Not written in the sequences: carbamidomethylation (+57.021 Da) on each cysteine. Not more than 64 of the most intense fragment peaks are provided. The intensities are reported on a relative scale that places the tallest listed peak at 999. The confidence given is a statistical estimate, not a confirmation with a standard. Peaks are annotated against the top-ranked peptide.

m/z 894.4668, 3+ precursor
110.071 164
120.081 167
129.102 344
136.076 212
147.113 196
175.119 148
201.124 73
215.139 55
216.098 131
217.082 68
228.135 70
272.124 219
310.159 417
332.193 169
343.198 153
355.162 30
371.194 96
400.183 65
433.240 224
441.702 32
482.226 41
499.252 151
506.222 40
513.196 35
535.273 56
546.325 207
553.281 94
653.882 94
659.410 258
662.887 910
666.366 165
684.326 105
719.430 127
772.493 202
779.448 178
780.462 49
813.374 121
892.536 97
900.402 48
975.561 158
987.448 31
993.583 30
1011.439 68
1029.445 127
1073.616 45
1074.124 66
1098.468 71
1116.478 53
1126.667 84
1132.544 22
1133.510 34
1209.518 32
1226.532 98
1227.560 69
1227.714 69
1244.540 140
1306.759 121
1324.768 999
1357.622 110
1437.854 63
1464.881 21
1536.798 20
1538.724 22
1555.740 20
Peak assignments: 147.113 = y1+, 332.193 = y3+, 433.240 = y4+, 546.325 = y5+, 659.410 = y6+, 772.493 = y7+, 1126.667 = y8+, 1227.714 = y9+, 1324.768 = y10+, 662.887 = y10++, 1437.854 = y11+, 719.430 = y11++, 272.124 = b3+, 371.194 = b4+, 499.252 = b5+, 684.326 = b7+, 813.374 = b8+, 900.402 = b9+, 1029.445 = b10+, 1116.478 = b11+, 1244.540 = b12+, 1357.622 = b13+, 1306.759 = y10-H2O+, 653.882 = y10-H2O++, 482.226 = b5-NH3+, 1011.439 = b10-H2O+, 1098.468 = b11-H2O+, 1226.532 = b12-H2O+, 129.102 = a2+, 343.198 = a4+, 215.139 = internal-LT, 216.098 = internal-SQ, 217.082 = internal-ES, 228.135 = internal-VQ, 400.183 = internal-GDVQ, 535.273 = internal-PTK(bio)-H2O, 553.281 = internal-PTK(bio), 666.366 = internal-LPTK(bio), 779.448 = internal-PTK(bio)II, 892.536 = internal-PTK(bio)IIL
Peptide: VGDVQGQESESQLPTK(bio)IILTGQK 0.90
Elemental formula: C115H193N31O40S
Monoisotopic mass: 2680.3742 Da
Precursor mass error: +1.6 ppm
Explained intensity: 77%
Cleavages seen: 18 of 22
Organism: Homo sapiens

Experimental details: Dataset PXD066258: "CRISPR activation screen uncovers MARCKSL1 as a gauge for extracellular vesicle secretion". Sample from Homo sapiens. The study asks how cells balance plasma membrane budding and late endosome fusion in extracellular vesicle release, following up a CRISPRa screen that identified MARCKSL1 as a regulator of CD63 surface display. These runs are gel bands from TurboID proximity biotinylation pull-downs used to find MARCKSL1 interaction partners in human cells. Enzyme used for proteolysis: trypsin. Fragmentation technique: HCD.